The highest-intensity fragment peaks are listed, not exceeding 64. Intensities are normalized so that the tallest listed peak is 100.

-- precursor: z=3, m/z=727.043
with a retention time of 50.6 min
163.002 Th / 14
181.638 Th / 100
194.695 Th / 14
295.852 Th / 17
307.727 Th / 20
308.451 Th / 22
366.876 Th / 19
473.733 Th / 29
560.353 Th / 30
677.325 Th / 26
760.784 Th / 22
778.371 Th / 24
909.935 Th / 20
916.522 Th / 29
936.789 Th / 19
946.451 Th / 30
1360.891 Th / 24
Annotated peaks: 677.325: y6 | 778.371: y7 +T | 946.451: y9 +PA | 473.733: y9 2+ | 560.353: b5 | 916.522: b8 +VQE
Likeliest peptide: VPIHIVQELM(ox)GPATSYASIH
Estimated probability: 90%
Mods: oxidation on M10
Elemental formula: C98H155N25O29S
Calculated mass: 2178.1143 Da
Backbone bonds with an ion: 5 of 19
Precursor neutral mass: 2178.107 Da
Cleavage: one end was not made by the enzyme
Stretches of unproven order: V1-I5, V6-E8, L9-G11, P12-A13, S15-H20

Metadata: Species of origin: Saccharomyces cerevisiae. Recorded for this sample: strain: BY4741; material: isolated vacuoles; genotype: wild type; time: stationary phase. Digestion: trypsin. Instrument: Orbitrap Eclipse (fragmentation by HCD).